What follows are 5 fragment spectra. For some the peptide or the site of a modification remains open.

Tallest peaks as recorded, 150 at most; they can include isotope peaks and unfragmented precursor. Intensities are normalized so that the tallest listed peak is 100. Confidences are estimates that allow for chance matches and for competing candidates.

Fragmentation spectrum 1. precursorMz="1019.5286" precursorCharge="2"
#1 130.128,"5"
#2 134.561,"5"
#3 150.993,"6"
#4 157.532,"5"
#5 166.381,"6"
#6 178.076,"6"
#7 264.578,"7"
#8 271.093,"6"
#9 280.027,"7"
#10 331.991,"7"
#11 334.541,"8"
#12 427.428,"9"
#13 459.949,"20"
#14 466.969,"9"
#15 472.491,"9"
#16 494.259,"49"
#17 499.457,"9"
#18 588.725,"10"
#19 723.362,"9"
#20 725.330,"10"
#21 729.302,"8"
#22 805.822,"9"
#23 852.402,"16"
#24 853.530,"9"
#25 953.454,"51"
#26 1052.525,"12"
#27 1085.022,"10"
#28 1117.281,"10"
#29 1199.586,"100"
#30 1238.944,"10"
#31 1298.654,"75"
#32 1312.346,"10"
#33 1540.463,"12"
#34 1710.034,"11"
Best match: AEVVNNLVFVTSEAAPYSK 90%
Chemical formula: C92H144N22O30
Share of listed intensity explained: 57%
Bond coverage: 6 of 18
Peak assignments: y(4) at 494.26, b(7)-NH3 at 723.36, y(8) at 852.40, y(9) at 953.45, y(10) at 1052.53, y(11) at 1199.59, y(12) at 1298.65

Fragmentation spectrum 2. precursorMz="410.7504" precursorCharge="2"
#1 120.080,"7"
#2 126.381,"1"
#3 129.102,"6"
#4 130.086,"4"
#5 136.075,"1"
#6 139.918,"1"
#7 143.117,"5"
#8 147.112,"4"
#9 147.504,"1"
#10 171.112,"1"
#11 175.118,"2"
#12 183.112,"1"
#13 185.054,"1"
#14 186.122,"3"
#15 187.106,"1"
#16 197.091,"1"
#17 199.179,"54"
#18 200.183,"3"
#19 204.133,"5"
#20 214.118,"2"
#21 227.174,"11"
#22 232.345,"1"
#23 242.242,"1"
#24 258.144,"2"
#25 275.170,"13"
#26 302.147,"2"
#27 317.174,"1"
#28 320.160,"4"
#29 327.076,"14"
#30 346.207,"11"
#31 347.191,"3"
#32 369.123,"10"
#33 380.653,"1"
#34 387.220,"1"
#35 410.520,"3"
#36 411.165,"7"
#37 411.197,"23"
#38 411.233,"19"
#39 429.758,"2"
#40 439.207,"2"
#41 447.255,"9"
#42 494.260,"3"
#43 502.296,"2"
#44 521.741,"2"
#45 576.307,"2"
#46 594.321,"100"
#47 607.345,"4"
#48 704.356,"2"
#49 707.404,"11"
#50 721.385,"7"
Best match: LIFTAAGK 99%
Chemical formula: C39H65N9O10
Share of listed intensity explained: 67%
Bond coverage: 7 of 7
Peak assignments: F immonium at 120.08, y(1)-H2O at 129.10, y(1)-NH3 at 130.09, y(1) at 147.11, y(2)-H2O at 186.12, y(2)-NH3 at 187.11, a(2) at 199.18, a(2) isotope at 200.18, y(2) at 204.13, b(2) at 227.17, y(3)-NH3 at 258.14, y(3) at 275.17, internal FTA-H2O at 302.15, internal FTA at 320.16, y(4) at 346.21, y(5) at 447.26, y(6)-H2O at 576.31, y(6) at 594.32, y(7) at 707.40

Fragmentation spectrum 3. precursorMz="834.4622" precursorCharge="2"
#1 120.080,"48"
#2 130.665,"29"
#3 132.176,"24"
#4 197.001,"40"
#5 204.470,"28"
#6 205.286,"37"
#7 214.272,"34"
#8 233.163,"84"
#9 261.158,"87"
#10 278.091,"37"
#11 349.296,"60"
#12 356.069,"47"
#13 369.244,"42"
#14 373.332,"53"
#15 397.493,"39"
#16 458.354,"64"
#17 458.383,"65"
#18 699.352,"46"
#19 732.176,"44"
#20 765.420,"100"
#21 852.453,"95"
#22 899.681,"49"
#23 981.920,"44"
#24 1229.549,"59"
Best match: FLINGGTISPFLFNK 60%; or other 40%
Peak assignments: F immonium at 120.08, a(2) at 233.16, b(2) at 261.16, y(6) at 765.42, y(7) at 852.45

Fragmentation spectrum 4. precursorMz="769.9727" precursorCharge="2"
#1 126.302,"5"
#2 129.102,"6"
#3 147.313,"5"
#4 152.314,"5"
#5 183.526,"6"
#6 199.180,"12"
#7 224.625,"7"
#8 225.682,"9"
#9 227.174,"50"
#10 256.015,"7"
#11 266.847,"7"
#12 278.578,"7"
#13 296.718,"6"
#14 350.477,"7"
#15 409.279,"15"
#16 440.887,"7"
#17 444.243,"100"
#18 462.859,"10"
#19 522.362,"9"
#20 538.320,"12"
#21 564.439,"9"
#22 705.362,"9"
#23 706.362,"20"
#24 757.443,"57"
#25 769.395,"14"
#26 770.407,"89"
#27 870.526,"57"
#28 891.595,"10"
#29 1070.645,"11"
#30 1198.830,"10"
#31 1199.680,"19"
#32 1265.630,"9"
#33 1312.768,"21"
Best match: LLLESIISLLPAEK 90%
Chemical formula: C72H127N15O21
Share of listed intensity explained: 55%
Bond coverage: 6 of 13
Peak assignments: y(1)-H2O at 129.10, a(2) at 199.18, b(2) at 227.17, y(4) at 444.24, b(5)-H2O at 538.32, y(7) at 757.44, y(8) at 870.53, y(10) at 1070.65, y(11) at 1199.68, y(12) at 1312.77

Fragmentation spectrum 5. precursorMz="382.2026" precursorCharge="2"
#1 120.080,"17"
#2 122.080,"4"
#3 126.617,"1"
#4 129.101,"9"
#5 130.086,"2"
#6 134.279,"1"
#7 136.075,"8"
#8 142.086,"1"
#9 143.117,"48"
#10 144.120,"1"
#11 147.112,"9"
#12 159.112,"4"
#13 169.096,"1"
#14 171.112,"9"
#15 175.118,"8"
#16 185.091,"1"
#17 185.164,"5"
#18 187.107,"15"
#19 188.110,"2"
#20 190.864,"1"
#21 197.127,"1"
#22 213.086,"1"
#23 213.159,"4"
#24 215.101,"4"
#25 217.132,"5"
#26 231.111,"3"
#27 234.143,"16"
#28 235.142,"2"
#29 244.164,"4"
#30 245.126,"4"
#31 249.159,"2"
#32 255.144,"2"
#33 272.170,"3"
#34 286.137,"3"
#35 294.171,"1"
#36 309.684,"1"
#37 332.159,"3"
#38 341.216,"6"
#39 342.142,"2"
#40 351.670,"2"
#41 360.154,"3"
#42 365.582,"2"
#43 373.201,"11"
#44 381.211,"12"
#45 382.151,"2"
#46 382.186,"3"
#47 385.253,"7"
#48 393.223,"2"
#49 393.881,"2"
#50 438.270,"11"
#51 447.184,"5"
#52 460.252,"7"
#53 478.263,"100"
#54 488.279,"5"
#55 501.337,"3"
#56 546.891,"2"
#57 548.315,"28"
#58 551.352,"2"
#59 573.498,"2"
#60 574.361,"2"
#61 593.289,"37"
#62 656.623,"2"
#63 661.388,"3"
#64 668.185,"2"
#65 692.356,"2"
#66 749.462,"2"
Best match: AVDPFSK 95%
Chemical formula: C35H54N8O11
Share of listed intensity explained: 64%
Bond coverage: 5 of 6
Peak assignments: F immonium at 120.08, y(1)-H2O at 129.10, y(1)-NH3 at 130.09, a(2) at 143.12, a(2) isotope at 144.12, y(1) at 147.11, b(2) at 171.11, internal DP-CO at 185.09, internal VD-CO at 187.11, internal VD-CO isotope at 188.11, internal DP at 213.09, internal VD at 215.10, internal PF-CO at 217.13, y(2) at 234.14, internal PF at 245.13, b(3) at 286.14, internal PFS at 332.16, internal DPF at 360.15, internal DPFS at 447.18, y(4)-H2O at 460.25, y(4) at 478.26, y(5) at 593.29, y(6) at 692.36

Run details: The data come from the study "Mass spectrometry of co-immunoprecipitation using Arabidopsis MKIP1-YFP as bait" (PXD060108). Sample origin: Arabidopsis thaliana. The peptides result from digestion with trypsin. Acquisition was done on Q Exactive. The peak lists were processed by MaxQuant, which moves fragments of known charge to their 1+ m/z.